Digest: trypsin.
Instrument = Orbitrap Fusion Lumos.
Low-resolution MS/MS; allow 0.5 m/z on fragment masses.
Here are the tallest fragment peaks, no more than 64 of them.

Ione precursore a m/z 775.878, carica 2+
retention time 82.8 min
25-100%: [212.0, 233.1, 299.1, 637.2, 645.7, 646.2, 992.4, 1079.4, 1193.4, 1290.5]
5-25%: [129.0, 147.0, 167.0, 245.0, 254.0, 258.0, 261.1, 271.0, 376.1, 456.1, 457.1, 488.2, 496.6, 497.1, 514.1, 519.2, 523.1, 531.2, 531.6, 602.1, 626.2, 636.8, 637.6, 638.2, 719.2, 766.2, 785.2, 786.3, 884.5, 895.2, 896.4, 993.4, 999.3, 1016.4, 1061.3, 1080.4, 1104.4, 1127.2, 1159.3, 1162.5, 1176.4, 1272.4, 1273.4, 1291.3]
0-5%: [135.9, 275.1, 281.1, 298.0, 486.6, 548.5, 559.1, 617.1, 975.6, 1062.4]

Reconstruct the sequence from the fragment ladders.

With a charge of 2+, the precursor at m/z 775.878 amounts to 1549.741 Da as a neutral molecule.

Stepping through the y ions from the C-terminus, beginning from water plus a proton (19.018):
y1 147.0: +128.0 = K/Q
y2 275.1: +128.1 = K/Q
y3 376.1: +101.0 = T
y4 523.1: +147.0 = F
y5 637.2: +114.1 = N
y6 766.2: +129.0 = E
y7 895.2: +129.0 = E
y8 992.4: +97.2 = P
y9 1079.4: +87.0 = S
y10 1193.4: +114.0 = N
y11 1290.5: +97.1 = P
From the last y ion to the whole peptide (MH+): 260.2 = a gap that fits E + M, or F + L/I, or L/I + M(+15.99), or P + Y (order open)

b series, N-terminal end first, starting from the mass of a proton (1.007):
b2 261.1: +260.1 = a gap that fits E + M, or F + L/I, or L/I + M(+15.99), or P + Y (order open)
b 559.1: +298.0 = a gap that this step does not resolve
b 785.2: +226.1 = a gap that fits E + P, or L/I + L/I (order open)

Sequence with mass gaps: [260.1]PNSPEENFT(K/Q)(K/Q).

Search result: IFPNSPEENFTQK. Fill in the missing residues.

260.1 = IF (calculated 260.152)
Peptide mass: 1549.741 Da (calculated).

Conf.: confident, 99%
Annotation:
  645.7 y11^2
  992.4 y8
  1290.5 y11
  1079.4 y9
  233.1 a2
  637.2 y5
  1193.4 y10
  1291.3 y11 M+1
  719.2 y12^2
  496.6 y8^2
  785.2 b7
  993.4 y8 M+1
  766.2 y6
  531.2 a5
  261.1 b2
  636.8 y11-18^2
  1080.4 y9 M+1
  523.1 y4
  1273.4 y11-17
  376.1 y3
  1061.3 y9-18
  896.4 b8-18
  786.3 b7 M+1
  147.0 y1
  129.0 y1-18
  258.0 y2-17
  1272.4 y11-18
  895.2 y7
  1176.4 y10-17
  559.1 b5
  275.1 y2